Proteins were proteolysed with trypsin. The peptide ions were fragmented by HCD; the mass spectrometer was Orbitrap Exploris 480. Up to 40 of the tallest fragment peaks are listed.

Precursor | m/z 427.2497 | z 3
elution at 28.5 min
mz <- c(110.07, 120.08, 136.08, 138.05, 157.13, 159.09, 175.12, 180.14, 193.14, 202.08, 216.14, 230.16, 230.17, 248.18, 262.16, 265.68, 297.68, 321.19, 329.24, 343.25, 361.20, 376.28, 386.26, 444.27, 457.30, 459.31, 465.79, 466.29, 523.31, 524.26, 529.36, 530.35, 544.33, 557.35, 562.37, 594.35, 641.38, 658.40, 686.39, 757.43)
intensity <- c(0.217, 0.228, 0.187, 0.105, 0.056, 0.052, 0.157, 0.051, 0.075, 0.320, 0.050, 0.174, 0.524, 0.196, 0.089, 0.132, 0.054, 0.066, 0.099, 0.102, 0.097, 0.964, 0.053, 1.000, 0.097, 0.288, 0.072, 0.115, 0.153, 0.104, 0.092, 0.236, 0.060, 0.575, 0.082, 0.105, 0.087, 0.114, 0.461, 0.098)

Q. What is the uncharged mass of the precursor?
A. Applying (m/z − 1.00728) × 3 yields 1278.727 Da.

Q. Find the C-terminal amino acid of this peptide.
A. K = lysine.

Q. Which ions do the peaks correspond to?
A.
- 376.28: y1 +K[TMT6plex]
- 523.31: y2 +M[Oxidation]
- 262.16: y2++
- 594.35: y3 +A
- 297.68: y3++
- 329.24: b1 +[TMT6plex]-V
- 444.27: b2 +D
- 557.35: b3 +L
- 686.39: b4 +E
- 757.43: b5 +A
- 459.31: y2-CH4SO
- 230.16: y2-CH4SO++
- 530.35: y3-CH4SO
- 265.68: y3-CH4SO++
- 529.36: a3
- 658.40: a4
- 230.17: intact tag

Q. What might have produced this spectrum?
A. [TMT6plex]-VDLEAM[Oxidation]K[TMT6plex]
How sure: 0.98
Close rivals: none found